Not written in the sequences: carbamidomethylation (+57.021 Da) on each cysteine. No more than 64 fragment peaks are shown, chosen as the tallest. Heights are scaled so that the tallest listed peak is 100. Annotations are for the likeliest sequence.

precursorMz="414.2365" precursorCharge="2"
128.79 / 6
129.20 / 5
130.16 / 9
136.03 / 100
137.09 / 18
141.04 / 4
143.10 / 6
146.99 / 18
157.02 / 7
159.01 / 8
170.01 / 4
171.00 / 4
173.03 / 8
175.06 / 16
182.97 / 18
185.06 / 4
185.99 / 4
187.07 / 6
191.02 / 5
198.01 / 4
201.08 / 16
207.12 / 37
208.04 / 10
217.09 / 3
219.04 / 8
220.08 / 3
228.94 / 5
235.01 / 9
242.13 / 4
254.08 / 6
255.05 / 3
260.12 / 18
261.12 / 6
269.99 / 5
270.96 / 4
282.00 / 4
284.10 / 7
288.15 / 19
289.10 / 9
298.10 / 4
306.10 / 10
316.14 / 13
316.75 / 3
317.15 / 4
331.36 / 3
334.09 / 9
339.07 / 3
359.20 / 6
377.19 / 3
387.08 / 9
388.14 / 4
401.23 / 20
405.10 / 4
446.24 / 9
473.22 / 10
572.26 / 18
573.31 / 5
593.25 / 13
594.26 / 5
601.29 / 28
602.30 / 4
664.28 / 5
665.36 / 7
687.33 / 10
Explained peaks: y1 +K (146.99), y2 +L (260.12), y3 +V (359.20), y4 +S (446.24), y5 +F (593.25), y6 +A (664.28), b2 +YA (235.01), y2-H2O (242.13), b2-H2O (217.09), a2 (207.12), y5 isotope (594.26)
ID: YAFSVLK - 65%; FSVAYLK - 35%
Another sequence also explains some of the peaks.

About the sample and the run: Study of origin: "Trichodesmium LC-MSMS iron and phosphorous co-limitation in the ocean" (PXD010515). The material is from Trichodesmium erythraeum IMS101. Experimental condition: strain: IMS101. The proteins were cleaved with trypsin. Recorded on Orbitrap Fusion. The fragment scans are low resolution (about ±0.5 m/z).